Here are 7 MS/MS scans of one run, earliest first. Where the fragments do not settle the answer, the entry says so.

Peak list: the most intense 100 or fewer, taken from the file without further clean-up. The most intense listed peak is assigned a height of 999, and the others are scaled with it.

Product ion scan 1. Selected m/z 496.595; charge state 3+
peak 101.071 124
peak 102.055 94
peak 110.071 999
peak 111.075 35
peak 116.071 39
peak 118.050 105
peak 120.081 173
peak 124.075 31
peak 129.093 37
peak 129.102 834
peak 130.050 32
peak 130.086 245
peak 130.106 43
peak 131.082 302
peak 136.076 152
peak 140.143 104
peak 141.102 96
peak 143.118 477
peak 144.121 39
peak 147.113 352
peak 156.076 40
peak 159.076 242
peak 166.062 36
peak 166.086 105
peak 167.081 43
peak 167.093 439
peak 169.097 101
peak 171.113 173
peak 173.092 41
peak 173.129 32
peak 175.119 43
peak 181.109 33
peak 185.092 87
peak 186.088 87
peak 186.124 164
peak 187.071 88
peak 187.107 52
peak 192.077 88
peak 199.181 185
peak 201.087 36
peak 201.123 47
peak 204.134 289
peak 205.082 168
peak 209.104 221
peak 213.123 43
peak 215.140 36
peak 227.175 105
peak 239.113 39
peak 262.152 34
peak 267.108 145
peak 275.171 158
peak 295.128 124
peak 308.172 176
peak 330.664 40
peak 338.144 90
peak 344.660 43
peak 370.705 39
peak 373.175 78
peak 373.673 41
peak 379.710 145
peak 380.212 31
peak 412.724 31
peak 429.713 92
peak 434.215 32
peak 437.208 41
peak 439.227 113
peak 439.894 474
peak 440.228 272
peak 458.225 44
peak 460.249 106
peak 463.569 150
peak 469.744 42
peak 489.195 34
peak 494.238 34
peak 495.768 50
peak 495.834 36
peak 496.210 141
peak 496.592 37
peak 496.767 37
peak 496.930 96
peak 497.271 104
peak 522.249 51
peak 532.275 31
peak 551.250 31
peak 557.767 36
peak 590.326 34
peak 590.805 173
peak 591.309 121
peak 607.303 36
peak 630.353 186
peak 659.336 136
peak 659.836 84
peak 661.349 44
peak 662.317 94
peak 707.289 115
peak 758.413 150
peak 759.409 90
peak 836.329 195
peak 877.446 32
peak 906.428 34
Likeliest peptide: VAHEINH(cam)GIGQAGK, probable
Peak labels: 147.113 is y1, 204.134 is y2, 275.171 is y3, 460.249 is y5, 630.353 is y7, 412.724 is y8++, 469.744 is y9++, 590.805 is y11++, 659.336 is y12++, 439.894 is y12+++, 463.569 is y13+++, 171.113 is b2, 308.172 is b3, 437.208 is b4, 429.713 is b7++, 458.225 is b8++, 607.303 is b11++, 129.102 is y1-H2O, 130.086 is y1-NH3, 186.124 is y2-H2O, 187.107 is y2-NH3, 143.118 is a2, 496.592 is precursor+++, 338.144 is internal AHE, 494.238 is internal HEIN, 101.071 is immonium Q, 102.055 is immonium E, 110.071 is immonium H, 111.075 is immonium H 13C, 130.106 is y1-H2O 13C, 144.121 is a2 13C, 440.228 is y12+++ 13C, 591.309 is y11++ 13C, 659.836 is y12++ 13C

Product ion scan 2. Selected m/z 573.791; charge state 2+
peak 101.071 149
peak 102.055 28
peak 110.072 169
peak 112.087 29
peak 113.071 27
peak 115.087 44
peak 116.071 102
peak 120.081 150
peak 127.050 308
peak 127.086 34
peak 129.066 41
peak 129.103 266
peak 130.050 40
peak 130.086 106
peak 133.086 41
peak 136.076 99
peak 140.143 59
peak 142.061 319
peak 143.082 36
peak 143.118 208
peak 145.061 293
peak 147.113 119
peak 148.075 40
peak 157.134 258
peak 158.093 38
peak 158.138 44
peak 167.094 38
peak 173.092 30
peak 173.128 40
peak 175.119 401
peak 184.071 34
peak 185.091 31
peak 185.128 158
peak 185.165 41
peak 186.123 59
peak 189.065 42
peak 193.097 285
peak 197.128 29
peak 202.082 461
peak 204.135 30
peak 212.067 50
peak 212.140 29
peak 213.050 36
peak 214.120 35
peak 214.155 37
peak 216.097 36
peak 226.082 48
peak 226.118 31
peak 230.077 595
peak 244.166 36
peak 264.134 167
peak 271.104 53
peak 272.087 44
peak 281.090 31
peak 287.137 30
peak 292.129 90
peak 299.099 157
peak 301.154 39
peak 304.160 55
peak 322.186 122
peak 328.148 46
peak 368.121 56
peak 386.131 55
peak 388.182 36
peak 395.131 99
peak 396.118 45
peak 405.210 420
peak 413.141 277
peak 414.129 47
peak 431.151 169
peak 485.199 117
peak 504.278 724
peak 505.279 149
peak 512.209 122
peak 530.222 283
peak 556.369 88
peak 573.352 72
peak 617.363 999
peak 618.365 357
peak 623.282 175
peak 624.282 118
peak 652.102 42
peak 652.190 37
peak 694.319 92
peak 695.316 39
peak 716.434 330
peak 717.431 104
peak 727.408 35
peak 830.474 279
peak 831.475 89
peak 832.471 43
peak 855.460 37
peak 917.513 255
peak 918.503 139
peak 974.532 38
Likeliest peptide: (cam)-DGSNVIVTER, likely; or D(cam)GSNVIVTER, unlikely
Peak labels under the best match: 175.119 is y1, 304.160 is y2, 405.210 is y3, 504.278 is y4, 617.363 is y5, 716.434 is y6, 830.474 is y7, 917.513 is y8, 974.532 is y9, 230.077 is b2, 431.151 is b4, 530.222 is b5, 158.093 is y1-NH3, 287.137 is y2-NH3, 388.182 is y3-NH3, 212.067 is b2-H2O, 299.099 is b3-H2O, 413.141 is b4-H2O, 414.129 is b4-NH3, 512.209 is b5-H2O, 145.061 is a1, 202.082 is a2, 186.123 is internal NV-CO, 214.120 is internal NV, 102.055 is immonium E, 112.087 is immonium R-NH3, 505.279 is y4 13C, 618.365 is y5 13C, 717.431 is y6 13C, 831.475 is y7 13C, 832.471 is y7 13C2

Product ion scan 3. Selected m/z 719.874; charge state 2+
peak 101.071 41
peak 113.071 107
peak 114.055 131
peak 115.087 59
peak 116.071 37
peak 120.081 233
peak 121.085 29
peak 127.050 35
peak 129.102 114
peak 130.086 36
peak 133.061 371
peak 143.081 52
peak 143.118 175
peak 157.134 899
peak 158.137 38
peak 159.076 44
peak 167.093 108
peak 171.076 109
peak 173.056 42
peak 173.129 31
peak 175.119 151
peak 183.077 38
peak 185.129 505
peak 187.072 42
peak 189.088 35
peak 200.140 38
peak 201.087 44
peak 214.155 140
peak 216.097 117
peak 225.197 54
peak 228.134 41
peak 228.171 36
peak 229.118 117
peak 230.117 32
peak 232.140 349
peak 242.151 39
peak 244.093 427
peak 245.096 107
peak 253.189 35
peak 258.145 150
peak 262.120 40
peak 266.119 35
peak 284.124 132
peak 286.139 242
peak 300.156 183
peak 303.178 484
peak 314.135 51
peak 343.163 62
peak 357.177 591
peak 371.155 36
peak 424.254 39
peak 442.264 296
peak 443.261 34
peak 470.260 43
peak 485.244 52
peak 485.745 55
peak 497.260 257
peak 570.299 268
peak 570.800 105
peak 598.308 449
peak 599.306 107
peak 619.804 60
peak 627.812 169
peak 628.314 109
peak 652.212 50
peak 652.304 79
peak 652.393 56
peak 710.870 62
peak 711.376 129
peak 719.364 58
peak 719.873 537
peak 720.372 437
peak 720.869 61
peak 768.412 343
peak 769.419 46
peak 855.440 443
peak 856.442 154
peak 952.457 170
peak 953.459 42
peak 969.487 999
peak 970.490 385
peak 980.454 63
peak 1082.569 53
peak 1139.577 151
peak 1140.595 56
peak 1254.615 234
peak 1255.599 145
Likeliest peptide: ALDGINSGITH(cam)AGR, probable
Peak labels: 175.119 is y1, 232.140 is y2, 303.178 is y3, 497.260 is y4, 598.308 is y5, 768.412 is y7, 855.440 is y8, 969.487 is y9, 485.244 is y9++, 1082.569 is y10, 570.299 is y11++, 1254.615 is y12, 627.812 is y12++, 185.129 is b2, 300.156 is b3, 357.177 is b4, 470.260 is b5, 952.457 is y9-NH3, 157.134 is a2, 442.264 is a5, 710.870 is precursor-H2O++, 719.873 is precursor++, 173.056 is internal DG, 200.140 is internal IN-CO, 228.134 is internal IN, 229.118 is internal LD, 258.145 is internal SGI, 286.139 is internal LDG, 158.137 is a2 13C, 485.745 is y9++ 13C, 570.800 is y11++ 13C, 599.306 is y5 13C, 628.314 is y12++ 13C, 720.372 is precursor++ 13C, 720.869 is precursor++ 13C2, 769.419 is y7 13C, 856.442 is y8 13C, 953.459 is y9-NH3 13C, 970.490 is y9 13C

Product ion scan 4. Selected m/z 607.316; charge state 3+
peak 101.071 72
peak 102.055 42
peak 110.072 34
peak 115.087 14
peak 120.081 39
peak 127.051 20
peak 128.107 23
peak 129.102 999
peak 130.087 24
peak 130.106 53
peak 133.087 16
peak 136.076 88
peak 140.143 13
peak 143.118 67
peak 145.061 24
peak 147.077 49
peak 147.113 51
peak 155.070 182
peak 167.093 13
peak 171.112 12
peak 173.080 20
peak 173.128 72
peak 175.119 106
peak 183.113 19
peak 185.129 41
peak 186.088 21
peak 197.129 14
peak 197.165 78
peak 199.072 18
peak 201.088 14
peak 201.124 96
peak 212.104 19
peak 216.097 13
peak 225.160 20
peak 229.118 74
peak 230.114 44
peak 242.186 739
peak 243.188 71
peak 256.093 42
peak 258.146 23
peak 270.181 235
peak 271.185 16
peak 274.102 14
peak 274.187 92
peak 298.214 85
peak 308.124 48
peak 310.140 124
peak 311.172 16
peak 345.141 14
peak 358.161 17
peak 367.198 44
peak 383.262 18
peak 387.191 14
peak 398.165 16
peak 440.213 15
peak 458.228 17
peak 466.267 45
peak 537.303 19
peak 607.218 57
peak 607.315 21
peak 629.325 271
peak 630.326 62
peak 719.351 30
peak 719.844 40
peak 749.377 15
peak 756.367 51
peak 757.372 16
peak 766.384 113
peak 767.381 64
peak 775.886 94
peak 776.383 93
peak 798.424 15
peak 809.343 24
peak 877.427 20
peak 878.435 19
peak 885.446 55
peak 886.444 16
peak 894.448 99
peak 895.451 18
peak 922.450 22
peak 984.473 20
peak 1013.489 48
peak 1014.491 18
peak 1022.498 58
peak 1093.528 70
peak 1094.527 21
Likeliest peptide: (cam)-VILGSEAAQQHPEEVR, likely
Peak labels: 175.119 is y1, 274.187 is y2, 629.325 is y5, 766.384 is y6, 894.448 is y7, 1022.498 is y8, 1093.528 is y9, 719.351 is y13++, 775.886 is y14++, 270.181 is b2, 383.262 is b3, 798.424 is b8, 877.427 is y7-NH3, 129.102 is a1, 242.186 is a2, 607.315 is precursor+++, 127.051 is internal GS-H2O, 143.118 is internal LG-CO, 145.061 is internal GS, 171.112 is internal LG, 201.088 is internal EA, 201.124 is internal EV-CO, 229.118 is internal EV, 256.093 is internal GSE-H2O, 258.146 is internal LGS, 274.102 is internal GSE, 345.141 is internal GSEA, 358.161 is internal EEV, 101.071 is immonium Q, 102.055 is immonium E, 110.072 is immonium H, 130.106 is a1 13C, 243.188 is a2 13C, 271.185 is b2 13C, 630.326 is y5 13C, 767.381 is y6 13C, 776.383 is y14++ 13C, 878.435 is y7-NH3 13C, 895.451 is y7 13C, 1094.527 is y9 13C

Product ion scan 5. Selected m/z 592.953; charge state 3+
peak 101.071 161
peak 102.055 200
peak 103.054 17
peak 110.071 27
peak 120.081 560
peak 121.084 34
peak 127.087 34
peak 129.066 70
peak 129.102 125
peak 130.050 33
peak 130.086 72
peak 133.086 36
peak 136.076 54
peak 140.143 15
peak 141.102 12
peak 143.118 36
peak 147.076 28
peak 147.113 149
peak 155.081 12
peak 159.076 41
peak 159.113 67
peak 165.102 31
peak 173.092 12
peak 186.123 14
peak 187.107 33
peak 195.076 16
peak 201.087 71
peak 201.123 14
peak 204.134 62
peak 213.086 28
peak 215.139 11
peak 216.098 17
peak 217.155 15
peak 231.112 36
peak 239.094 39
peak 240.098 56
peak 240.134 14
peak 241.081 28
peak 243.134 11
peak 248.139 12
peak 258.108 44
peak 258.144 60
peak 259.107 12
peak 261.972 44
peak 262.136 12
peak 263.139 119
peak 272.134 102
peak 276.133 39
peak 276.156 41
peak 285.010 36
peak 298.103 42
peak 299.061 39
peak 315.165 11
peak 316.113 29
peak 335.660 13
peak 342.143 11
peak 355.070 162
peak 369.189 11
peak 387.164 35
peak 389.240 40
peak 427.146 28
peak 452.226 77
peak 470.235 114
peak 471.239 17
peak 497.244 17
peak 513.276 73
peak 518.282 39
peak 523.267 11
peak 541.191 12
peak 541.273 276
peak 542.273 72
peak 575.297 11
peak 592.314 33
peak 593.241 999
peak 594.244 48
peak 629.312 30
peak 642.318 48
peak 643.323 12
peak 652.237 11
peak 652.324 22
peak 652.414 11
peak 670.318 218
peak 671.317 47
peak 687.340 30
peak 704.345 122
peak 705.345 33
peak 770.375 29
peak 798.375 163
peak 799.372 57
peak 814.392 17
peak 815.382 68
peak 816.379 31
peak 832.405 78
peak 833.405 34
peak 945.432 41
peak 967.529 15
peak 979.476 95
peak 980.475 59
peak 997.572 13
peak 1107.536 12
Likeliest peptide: RDPTAEQFQE(cam)ELEK, likely
Peak labels: 147.113 is y1, 276.156 is y2, 389.240 is y3, 518.282 is y4, 704.345 is y5, 832.405 is y6, 979.476 is y7, 1107.536 is y8, 272.134 is b2, 369.189 is b3, 470.235 is b4, 541.273 is b5, 670.318 is b6, 335.660 is b6++, 798.375 is b7, 129.102 is y1-H2O, 130.086 is y1-NH3, 258.144 is y2-H2O, 814.392 is y6-H2O, 815.382 is y6-NH3, 452.226 is b4-H2O, 523.267 is b5-H2O, 262.136 is b5-H2O++, 513.276 is a5, 642.318 is a6, 770.375 is a7, 155.081 is internal TA-H2O, 173.092 is internal TA, 201.087 is internal AE, 213.086 is internal DP, 215.139 is internal EL-CO, 240.098 is internal EQ-H2O, 243.134 is internal EL, 248.139 is internal QF-CO, 258.108 is internal EQ, 276.133 is internal QF, 298.103 is internal E(cam)E-H2O, 316.113 is internal E(cam)E, 101.071 is immonium Q, 102.055 is immonium E, 120.081 is immonium F, 121.084 is immonium F 13C, 471.239 is b4 13C, 542.273 is b5 13C, 643.323 is a6 13C, 671.317 is b6 13C, 705.345 is y5 13C, 799.372 is b7 13C, 816.379 is y6-NH3 13C, 833.405 is y6 13C, 980.475 is y7 13C

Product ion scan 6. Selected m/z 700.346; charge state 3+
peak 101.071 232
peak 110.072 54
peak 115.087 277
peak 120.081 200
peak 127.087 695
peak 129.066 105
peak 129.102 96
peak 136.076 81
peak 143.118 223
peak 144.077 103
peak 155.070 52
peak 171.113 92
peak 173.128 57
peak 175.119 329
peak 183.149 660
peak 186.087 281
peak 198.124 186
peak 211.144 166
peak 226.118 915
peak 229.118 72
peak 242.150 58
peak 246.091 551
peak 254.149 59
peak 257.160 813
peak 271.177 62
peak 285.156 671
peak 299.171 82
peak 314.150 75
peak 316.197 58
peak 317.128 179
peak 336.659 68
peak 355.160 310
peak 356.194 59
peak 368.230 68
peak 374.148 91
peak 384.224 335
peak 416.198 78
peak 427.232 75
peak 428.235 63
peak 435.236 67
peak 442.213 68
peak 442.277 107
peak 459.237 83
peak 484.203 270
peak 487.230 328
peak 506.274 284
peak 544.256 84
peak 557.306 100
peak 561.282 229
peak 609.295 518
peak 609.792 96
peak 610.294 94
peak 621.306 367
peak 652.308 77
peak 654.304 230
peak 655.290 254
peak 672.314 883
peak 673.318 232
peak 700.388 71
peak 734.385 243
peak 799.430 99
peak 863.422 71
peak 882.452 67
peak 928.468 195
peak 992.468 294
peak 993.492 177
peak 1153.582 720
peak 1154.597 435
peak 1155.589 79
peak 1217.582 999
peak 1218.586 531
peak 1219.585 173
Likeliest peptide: (carb)-AMAGLGQPLPQEELDAM(ox)IR, probable
Peak labels: 175.119 is y1, 435.236 is y3, 506.274 is y4, 621.306 is y5, 734.385 is y6, 863.422 is y7, 992.468 is y8, 1217.582 is y10, 609.295 is y10++, 246.091 is b2, 317.128 is b3, 374.148 is b4, 487.230 is b5, 544.256 is b6, 672.314 is b7, 882.452 is b9, 271.177 is y2-NH3, 442.277 is y4-CH4SO, 557.306 is y5-CH4SO, 799.430 is y7-CH4SO, 928.468 is y8-CH4SO, 1153.582 is y10-CH4SO, 654.304 is b7-H2O, 655.290 is b7-NH3, 459.237 is a5, 242.150 is internal AGL, 299.171 is internal LGQ, 355.160 is internal PQE, 356.194 is internal GLGQ, 484.203 is internal PQEE, 101.071 is immonium Q, 609.792 is y10++ 13C, 610.294 is y10++ 13C2, 673.318 is b7 13C, 1218.586 is y10 13C, 1219.585 is y10 13C2

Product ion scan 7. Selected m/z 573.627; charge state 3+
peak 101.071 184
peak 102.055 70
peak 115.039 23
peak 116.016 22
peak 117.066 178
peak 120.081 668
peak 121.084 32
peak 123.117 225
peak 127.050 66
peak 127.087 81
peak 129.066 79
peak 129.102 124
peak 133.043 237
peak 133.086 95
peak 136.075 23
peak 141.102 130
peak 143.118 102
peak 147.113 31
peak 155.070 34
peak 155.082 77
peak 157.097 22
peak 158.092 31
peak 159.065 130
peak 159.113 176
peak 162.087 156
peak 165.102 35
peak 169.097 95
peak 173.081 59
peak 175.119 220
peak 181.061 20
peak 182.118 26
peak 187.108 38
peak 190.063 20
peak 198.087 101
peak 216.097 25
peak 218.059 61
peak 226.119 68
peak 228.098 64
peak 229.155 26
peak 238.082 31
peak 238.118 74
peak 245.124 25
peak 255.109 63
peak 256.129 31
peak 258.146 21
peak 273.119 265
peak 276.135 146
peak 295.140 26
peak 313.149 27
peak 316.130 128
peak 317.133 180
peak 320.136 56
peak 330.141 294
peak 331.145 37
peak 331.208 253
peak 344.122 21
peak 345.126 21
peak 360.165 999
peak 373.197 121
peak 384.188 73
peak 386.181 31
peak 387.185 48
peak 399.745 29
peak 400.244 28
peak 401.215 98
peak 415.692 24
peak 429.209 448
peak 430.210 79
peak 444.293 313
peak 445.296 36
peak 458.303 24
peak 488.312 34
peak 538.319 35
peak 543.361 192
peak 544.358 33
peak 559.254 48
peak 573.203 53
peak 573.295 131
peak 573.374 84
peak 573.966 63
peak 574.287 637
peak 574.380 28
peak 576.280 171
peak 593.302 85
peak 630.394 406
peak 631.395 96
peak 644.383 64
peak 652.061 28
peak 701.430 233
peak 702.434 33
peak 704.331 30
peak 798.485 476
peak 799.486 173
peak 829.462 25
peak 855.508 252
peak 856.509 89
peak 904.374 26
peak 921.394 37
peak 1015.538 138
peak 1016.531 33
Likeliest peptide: (cam)-SQGVFQC(cam)GPASVIGVR, likely
Peak labels: 175.119 is y1, 331.208 is y3, 444.293 is y4, 543.361 is y5, 630.394 is y6, 701.430 is y7, 798.485 is y8, 399.745 is y8++, 855.508 is y9, 1015.538 is y10, 273.119 is b2, 330.141 is b3, 429.209 is b4, 576.280 is b5, 704.331 is b6, 921.394 is b8, 158.092 is y1-NH3, 255.109 is b2-H2O, 559.254 is b5-NH3, 904.374 is b8-NH3, 117.066 is a1, 245.124 is a2, 401.215 is a4, 127.087 is internal GP-CO, 129.102 is internal GV-CO, 141.102 is internal PA-CO, 155.082 is internal GP, 157.097 is internal GV, 159.113 is internal SV-CO, 169.097 is internal PA, 187.108 is internal SV, 190.063 is internal C(cam)G-CO, 218.059 is internal C(cam)G, 226.119 is internal GPA, 238.118 is internal PAS-H2O, 256.129 is internal PAS, 258.146 is internal ASV, 276.135 is internal FQ, 313.149 is internal GPAS, 101.071 is immonium Q, 120.081 is immonium F, 133.043 is immonium C(cam), 121.084 is immonium F 13C, 331.145 is b3 13C, 400.244 is y8++ 13C, 430.210 is b4 13C, 445.296 is y4 13C, 631.395 is y6 13C, 702.434 is y7 13C, 799.486 is y8 13C, 856.509 is y9 13C

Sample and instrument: The material is from Homo sapiens. The sample: material: skin stratum corneum (tape strip); clinical group: actinic keratosis lesion. Proteins were digested with trypsin. Acquisition details: instrument Q Exactive, fragmentation HCD.